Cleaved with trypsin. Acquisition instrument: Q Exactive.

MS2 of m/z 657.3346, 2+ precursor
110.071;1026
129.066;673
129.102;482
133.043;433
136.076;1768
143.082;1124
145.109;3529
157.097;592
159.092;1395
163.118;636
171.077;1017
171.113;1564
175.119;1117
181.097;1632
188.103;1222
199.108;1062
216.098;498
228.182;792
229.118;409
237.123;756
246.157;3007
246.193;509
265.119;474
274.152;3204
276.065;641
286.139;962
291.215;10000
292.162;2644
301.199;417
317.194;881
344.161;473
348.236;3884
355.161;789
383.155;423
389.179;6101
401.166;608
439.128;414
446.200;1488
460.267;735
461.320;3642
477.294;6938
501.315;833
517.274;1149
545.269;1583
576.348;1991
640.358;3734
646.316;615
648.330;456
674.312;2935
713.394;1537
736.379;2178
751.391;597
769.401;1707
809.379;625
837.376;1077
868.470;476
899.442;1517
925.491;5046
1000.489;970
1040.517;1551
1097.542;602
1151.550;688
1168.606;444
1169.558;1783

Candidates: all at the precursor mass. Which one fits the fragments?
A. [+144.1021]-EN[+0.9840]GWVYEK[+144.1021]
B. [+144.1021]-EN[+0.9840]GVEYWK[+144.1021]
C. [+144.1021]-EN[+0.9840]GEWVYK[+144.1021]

Candidate B: [+144.1021]-EN[+0.9840]GVEYWK[+144.1021]. Per candidate, the matched b and y ions number 7 for A, 13 for B and 7 for C.

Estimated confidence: 99%
Annotated peaks:
  129.102 int(GV-CO)
  136.076 Y immonium
  145.109 intact tag
  157.097 int(GV)
  159.092 W immonium
  229.118 int(VE)
  246.157 a1
  274.152 b1
  286.139 int(GVE)
  291.215 y1
  389.179 b2
  401.166 int(N[+0.9840]GVE)
  446.200 b3
  460.267 y2-NH3
  477.294 y2
  517.274 a4
  545.269 b4
  640.358 y3
  646.316 a5
  648.330 prec-H2O 2+
  674.312 b5
  751.391 y4-H2O
  769.401 y4
  809.379 a6
  837.376 b6
  868.470 y5
  925.491 y6
  1040.517 y7